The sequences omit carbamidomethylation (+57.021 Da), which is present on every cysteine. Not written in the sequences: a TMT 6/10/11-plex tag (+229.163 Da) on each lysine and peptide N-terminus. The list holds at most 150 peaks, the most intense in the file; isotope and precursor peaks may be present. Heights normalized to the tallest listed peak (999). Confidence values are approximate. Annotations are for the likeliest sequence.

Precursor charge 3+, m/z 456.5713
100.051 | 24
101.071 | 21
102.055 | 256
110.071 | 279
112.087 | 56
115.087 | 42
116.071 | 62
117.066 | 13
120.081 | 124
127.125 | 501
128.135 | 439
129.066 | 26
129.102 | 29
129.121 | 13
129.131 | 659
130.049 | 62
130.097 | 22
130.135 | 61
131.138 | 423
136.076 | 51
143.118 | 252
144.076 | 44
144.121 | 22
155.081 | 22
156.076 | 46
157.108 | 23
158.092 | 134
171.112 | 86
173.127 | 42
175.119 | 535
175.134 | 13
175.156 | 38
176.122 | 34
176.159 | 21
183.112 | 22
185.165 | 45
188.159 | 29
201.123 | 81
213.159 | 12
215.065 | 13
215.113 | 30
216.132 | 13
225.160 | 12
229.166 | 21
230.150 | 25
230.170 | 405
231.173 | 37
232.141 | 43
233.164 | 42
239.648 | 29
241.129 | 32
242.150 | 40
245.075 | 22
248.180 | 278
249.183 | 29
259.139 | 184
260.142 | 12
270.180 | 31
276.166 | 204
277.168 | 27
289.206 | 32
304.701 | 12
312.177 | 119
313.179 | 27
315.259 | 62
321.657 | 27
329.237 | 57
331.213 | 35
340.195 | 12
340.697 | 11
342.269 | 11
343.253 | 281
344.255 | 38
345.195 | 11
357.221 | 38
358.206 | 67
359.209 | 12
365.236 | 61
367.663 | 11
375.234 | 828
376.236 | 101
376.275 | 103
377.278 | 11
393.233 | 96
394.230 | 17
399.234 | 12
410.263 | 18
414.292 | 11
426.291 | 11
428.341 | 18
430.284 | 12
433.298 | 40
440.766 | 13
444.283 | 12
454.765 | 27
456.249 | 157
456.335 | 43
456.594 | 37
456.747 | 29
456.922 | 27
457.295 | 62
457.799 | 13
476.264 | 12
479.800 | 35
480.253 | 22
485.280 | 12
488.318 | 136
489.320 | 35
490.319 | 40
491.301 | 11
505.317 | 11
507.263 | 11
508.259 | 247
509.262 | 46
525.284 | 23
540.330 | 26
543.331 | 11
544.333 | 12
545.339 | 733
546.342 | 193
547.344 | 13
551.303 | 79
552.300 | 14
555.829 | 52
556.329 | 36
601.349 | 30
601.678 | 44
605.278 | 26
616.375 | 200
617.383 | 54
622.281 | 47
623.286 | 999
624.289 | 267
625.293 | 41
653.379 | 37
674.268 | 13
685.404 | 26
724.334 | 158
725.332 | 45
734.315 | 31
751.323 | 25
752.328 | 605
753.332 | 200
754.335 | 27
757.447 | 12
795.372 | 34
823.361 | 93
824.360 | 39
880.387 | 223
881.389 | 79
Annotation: y1 (175.119); y2 (276.166); y3 (375.234); y4 (488.318); y5 (545.339); y6 (616.375); b1 (393.233); b2 (508.259); b3 (623.286); b4 (752.328); b5 (823.361); b6 (880.387); y1-H2O (157.108); y1-NH3 (158.092); y2-NH3 (259.139); y3-H2O (357.221); y3-NH3 (358.206); b3-H2O (605.278); b4-H2O (734.315); a1 (365.236); a4 (724.334); a5 (795.372); AG-CO internal (101.071); AG internal (129.066); GI-CO internal (143.118); GI internal (171.112); VT-CO internal (173.127); VT-H2O internal (183.112); IV-CO internal (185.165); VT internal (201.123); IV internal (213.159); AGI internal (242.150); DE internal (245.075); GIV internal (270.180); E immonium (102.055); R-NH3 immonium (112.087); Y immonium (136.076); tag ion (230.170); tag reporter (127.125); tag reporter (128.135); tag reporter (129.131); tag reporter (130.135); tag reporter (131.138); GI-CO internal 13C (144.121); y1 13C (176.122); tag ion 13C (231.173); y2-NH3 13C (260.142); y2 13C (277.168); y3-NH3 13C (359.209); y3 13C (376.236); y4 13C (489.320); b2 13C (509.262); y5 13C (546.342); y5 13C2 (547.344); y6 13C (617.383); b3 13C (624.289); b3 13C2 (625.293); a4 13C (725.332); b4 13C (753.332); b4 13C2 (754.335); b5 13C (824.360); b6 13C (881.389)
Assignment: YDDEAGIVTR (0.99)
Mods: only the fixed ones | Elemental formula: C56[13C]4H95N14[15N]O21 | Calculated mass: 1366.6931 Da | Mass error: -0.8 ppm | Explained intensity: 75% | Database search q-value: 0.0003 | Measured neutral mass: 1366.692 Da | Residues whose order the peaks leave open: none

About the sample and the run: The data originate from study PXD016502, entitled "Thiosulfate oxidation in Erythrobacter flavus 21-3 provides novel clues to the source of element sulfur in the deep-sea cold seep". Sample: Qipengyuania flava. Recorded for this sample: strain: 21-3; genome: CP032228; material: cells; genotype: wild type; medium: 2216E marine broth in artificial seawater. Proteins were digested with trypsin. Mass spectrometer Q Exactive Plus, fragmentation HCD.